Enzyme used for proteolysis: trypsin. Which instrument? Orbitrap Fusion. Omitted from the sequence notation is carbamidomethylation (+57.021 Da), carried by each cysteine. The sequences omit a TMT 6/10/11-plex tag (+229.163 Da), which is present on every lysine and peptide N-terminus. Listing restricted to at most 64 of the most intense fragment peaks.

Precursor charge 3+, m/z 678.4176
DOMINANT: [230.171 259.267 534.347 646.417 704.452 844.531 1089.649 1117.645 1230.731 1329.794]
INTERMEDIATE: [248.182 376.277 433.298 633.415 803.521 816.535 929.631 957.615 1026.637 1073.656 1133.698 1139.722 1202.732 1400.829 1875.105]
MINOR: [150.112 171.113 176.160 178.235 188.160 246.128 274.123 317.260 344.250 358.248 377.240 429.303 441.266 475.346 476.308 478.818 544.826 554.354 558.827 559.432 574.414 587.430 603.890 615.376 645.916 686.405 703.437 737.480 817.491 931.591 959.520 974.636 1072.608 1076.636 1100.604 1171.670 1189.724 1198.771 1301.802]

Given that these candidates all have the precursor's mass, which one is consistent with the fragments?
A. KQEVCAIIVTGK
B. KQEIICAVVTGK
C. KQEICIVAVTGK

C, KQEICIVAVTGK. Tally of matched b and y ions: 9 for A, 13 for B and 16 for C.

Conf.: confident
Peak labels: 171.113 -> internal VA; 230.171 -> intact tag; 246.128 -> internal IC-CO; 274.123 -> internal IC; 358.248 -> b2^2+; 376.277 -> y1; 433.298 -> y2; 534.347 -> y3; 559.432 -> a1; 587.430 -> b1; 633.415 -> y4; 704.452 -> y5; 803.521 -> y6; 816.535 -> a3; 844.531 -> b3; 957.615 -> b4; 1076.636 -> y8; 1089.649 -> a5; 1117.645 -> b5; 1189.724 -> y9; 1202.732 -> a6; 1230.731 -> b6; 1301.802 -> a7; 1329.794 -> b7; 1400.829 -> b8